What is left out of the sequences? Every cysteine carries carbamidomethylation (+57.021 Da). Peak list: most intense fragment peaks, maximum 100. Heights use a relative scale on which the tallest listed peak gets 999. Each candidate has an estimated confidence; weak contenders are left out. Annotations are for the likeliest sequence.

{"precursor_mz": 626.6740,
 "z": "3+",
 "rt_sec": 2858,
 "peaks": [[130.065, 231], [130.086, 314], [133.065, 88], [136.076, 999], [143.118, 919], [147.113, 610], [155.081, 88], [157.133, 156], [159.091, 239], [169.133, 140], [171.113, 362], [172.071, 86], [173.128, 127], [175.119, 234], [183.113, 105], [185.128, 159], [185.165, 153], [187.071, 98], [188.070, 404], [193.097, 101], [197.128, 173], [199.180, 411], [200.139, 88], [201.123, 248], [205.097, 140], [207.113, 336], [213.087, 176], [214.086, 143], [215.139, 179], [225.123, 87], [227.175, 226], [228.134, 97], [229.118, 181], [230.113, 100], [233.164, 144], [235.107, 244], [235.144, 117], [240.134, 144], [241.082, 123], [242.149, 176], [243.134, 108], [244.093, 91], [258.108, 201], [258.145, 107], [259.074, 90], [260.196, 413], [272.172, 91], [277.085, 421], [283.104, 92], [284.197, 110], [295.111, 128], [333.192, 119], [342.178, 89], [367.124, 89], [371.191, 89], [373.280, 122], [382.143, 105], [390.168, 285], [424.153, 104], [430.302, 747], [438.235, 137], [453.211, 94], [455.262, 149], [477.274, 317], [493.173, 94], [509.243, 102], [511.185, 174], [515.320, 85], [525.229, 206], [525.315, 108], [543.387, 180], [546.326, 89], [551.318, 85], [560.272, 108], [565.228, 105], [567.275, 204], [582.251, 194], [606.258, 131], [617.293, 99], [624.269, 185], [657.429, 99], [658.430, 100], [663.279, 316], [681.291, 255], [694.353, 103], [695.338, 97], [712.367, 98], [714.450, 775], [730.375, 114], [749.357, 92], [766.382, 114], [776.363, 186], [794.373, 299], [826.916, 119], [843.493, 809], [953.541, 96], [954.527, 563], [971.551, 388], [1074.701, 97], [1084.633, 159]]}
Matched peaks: y1 +K 147.11 | y2 +I 260.20 | y3 +L 373.28 | y4 +G 430.30 | y5 +I 543.39 | y6 +N 657.43 | y7 +G 714.45 | y8 +E 843.49 | y9 +Q 971.55 | y10 +I 1084.63 | b2 +GL 171.11 | b3 +S 258.15 | b6 +FM[Oxidation]E 681.29 | b7 +L 794.37 | y1-NH3 130.09 | y9-H2O 953.54 | y9-NH3 954.53 | y9-H2O(2+) 477.27 | b3-H2O 240.13 | b6-CH4SO 617.29 | b6-H2O 663.28 | b7-CH4SO 730.38 | b7-H2O 776.36 | a2 143.12 | a7 766.38 | IGL internal 284.20 | GNIG internal 342.18 | IQE internal 371.19 | SFM[Oxidation] internal 382.14 | M[Oxidation]EL internal 390.17 | FM[Oxidation]E internal 424.15 | SFM[Oxidation]E internal 511.19
Possible identities:
* GLSFM[Oxidation]ELIQEGNIGLIK (0.99)
Modified residues: oxidation on M5 | Formula: C84H140N20O26S | Cleavages seen: 13 of 16 | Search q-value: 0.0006 | Source protein: RNA polymerase sigma factor (COPRO5265_0694, B5Y8E5) | Residues: 143-159 | Species: Coprothermobacter proteolyticus

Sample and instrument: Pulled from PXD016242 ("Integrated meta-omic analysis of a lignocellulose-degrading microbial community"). Experimental condition: organism: SEM1b microbial consortium (Ruminiclostridium thermocellum, Coprothermobacter proteolyticus, Methanothermobacter thermautotrophicus and others); material: cells from culture; medium: spruce cellulose medium; time: 18 h. The digest was prepared with trypsin. The instrument in this experiment was Q Exactive; ions were fragmented by HCD.